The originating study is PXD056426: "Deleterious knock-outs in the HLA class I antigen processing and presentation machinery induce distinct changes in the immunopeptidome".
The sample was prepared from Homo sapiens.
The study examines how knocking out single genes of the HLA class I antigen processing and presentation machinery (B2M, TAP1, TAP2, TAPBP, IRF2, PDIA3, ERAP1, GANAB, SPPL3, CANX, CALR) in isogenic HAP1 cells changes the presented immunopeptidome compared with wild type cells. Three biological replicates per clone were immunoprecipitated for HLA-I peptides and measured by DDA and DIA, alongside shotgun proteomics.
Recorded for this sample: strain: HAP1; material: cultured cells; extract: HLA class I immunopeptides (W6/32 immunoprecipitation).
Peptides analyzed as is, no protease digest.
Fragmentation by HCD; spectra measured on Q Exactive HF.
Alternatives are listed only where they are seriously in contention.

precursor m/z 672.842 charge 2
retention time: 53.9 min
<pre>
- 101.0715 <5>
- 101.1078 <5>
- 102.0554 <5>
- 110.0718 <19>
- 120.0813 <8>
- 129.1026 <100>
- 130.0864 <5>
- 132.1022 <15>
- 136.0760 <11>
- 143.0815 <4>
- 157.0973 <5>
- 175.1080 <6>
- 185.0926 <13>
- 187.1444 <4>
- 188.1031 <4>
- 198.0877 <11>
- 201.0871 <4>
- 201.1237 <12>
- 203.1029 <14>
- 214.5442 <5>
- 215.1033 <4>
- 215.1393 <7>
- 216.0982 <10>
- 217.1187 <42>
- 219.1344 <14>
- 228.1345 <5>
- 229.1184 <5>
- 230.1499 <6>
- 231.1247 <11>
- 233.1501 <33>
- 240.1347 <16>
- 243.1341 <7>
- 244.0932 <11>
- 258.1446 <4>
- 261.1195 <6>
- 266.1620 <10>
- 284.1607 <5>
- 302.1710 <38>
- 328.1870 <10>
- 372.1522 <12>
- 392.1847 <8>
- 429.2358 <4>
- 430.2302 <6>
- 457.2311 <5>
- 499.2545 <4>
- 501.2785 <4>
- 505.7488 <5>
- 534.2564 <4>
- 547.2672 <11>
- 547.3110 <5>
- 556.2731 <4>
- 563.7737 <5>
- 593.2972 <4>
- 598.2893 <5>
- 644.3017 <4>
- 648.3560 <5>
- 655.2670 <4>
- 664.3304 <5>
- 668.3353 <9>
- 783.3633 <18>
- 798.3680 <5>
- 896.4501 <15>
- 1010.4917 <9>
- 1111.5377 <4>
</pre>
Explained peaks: a(1) = 101.1078; immonium E = 102.0554; immonium F = 120.0813; y(1) = 132.1022; immonium Y = 136.0760; y(2)-H2O = 201.1237; y(2) = 219.1344; a(2) = 230.1499; b(2)-H2O = 240.1347; b(2) = 258.1446; b(8) 2+ = 499.2545; b(4) = 534.2564; y(5) = 547.3110; b(9) 2+ = 563.7737; b(10)-H2O 2+ = 598.2893; y(6) = 648.3560; precursor-NH3 2+ = 664.3304; b(6) = 798.3680
Best match: KEEFYTKAESL [secure]
Elemental formula: C61H93N13O21 | Calculated mass: 1343.6609 Da | Backbone bonds with an ion: 7 of 10 | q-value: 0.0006 | Protein match: Structural maintenance of chromosomes protein 1A (SMC1A, Q14683) | Position in protein: 1190-1200 | Taxon: Homo sapiens | Neutral mass: 1343.669 Da